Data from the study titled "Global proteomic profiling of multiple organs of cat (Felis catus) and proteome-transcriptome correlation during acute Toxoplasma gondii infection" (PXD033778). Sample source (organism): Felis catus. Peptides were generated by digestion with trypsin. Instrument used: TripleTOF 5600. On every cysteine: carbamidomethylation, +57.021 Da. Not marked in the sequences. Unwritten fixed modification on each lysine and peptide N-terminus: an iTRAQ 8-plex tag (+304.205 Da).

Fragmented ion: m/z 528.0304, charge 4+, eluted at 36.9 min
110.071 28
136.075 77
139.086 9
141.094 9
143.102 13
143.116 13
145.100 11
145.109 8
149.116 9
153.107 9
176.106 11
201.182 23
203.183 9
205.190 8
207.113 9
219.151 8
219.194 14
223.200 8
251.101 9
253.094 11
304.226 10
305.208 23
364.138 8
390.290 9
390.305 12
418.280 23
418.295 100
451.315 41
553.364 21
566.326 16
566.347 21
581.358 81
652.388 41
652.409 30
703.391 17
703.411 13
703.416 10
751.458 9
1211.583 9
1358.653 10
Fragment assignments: 451.315 [y_1]; 566.347 [y_2]; 703.411 [y_3]; 1211.583 [y_7]; 1358.653 [y_8]; 418.295 [b_1]; 581.358 [b_2]; 652.388 [b_3]; 751.458 [b_4]; 390.305 [a_1]; 553.364 [a_2]; 253.094 [internal HD]; 110.071 [imm H]; 136.075 [imm Y]
Ranked matches:
  LYAVFTDYEHDK [0.99]
PTMs: only the fixed ones; Monoisotopic mass: 2108.1040 Da; Precursor mass error: -5.4 ppm; Bonds covered: 8 of 11; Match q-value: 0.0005; Source protein: polyribonucleotide nucleotidyltransferase (PNPT1, A0ABI7VQZ0); Location: 279-290; Precursor neutral mass: 2108.092 Da